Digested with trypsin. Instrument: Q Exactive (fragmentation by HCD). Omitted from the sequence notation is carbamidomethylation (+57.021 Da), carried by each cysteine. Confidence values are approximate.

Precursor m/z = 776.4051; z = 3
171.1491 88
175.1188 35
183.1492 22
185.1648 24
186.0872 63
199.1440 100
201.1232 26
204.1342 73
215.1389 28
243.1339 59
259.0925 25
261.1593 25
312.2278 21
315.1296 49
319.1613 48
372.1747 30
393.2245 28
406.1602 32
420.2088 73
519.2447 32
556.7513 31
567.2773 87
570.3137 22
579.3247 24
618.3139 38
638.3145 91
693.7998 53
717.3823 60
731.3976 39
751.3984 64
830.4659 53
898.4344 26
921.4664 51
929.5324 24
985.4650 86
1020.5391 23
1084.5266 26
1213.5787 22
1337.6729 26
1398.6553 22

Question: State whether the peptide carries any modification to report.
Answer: Yes. Modification entry: oxidation on M14.

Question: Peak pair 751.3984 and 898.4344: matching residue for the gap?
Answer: Observed 147.0360, residue mass 147.0354, matched to methionine (M) with oxidation.

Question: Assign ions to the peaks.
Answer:
- 204.1342: y2
- 319.1613: y3
- 420.2088: y4
- 567.2773: y5
- 638.3145: y6
- 751.3984: y7
- 898.4344: y8
- 985.4650: y9
- 1084.5266: y10
- 1213.5787: y11
- 1398.6553: y13
- 199.1440: b2
- 312.2278: b3
- 570.3137: b5
- 717.3823: b6
- 830.4659: b7
- 929.5324: b8
- 921.4664: y9-CH4SO
- 1020.5391: y10-CH4SO
- 171.1491: a2
- 186.0872: int(GQ)
- 215.1389: int(IE-CO)
- 243.1339: int(IE)
- 259.0925: int(EE)
- 261.1593: int(FL)
- 315.1296: int(GQE)
- 372.1747: int(IEE)
- 406.1602: int(EEF)
- 519.2447: int(IEEF)

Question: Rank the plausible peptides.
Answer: VVIEEFLVGQEVSM(ox)LAFTDGK
Confidence: confident

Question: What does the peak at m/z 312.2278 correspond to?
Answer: Ion: b3. m/z: 312.2278. Corresponds to the first 3 residues (VVI), charge 1+.

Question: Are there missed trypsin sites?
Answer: No.